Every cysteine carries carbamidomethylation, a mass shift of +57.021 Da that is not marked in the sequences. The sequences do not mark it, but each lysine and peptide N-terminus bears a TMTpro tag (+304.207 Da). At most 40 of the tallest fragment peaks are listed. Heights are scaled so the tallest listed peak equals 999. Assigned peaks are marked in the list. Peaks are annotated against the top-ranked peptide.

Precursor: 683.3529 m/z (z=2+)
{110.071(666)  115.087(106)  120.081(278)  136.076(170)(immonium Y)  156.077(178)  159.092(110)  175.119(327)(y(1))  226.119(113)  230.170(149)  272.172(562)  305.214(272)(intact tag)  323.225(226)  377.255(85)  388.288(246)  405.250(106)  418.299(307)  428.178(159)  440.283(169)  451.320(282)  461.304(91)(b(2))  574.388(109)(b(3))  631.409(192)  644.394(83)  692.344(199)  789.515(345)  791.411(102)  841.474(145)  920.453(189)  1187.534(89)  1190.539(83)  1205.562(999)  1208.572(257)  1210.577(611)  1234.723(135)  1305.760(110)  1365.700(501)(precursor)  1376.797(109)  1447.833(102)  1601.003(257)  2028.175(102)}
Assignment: GVLYCYMR - 90%
PTMs: only the fixed ones
Elemental formula: C55[13C]7H97N13[15N]2O15S2
Monoisotopic mass: 1364.6906 Da
Error: +0.5 ppm
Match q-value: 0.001
Protein: Phosphorylase b kinase regulatory subunit (Phkb, Q5RKH5)
Location: 124-131
Organism: Rattus norvegicus
Observed mass: 1364.691 Da
Order taken from the database: G1-V2, Y4-M7

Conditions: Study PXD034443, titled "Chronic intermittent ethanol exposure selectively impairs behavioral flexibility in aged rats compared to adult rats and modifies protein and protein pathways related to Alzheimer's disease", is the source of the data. The sample is from Rattus norvegicus. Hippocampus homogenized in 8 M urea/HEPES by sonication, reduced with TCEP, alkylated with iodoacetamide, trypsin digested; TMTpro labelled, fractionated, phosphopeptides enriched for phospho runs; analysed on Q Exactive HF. Digestion enzyme: trypsin. The data come from Q Exactive HF.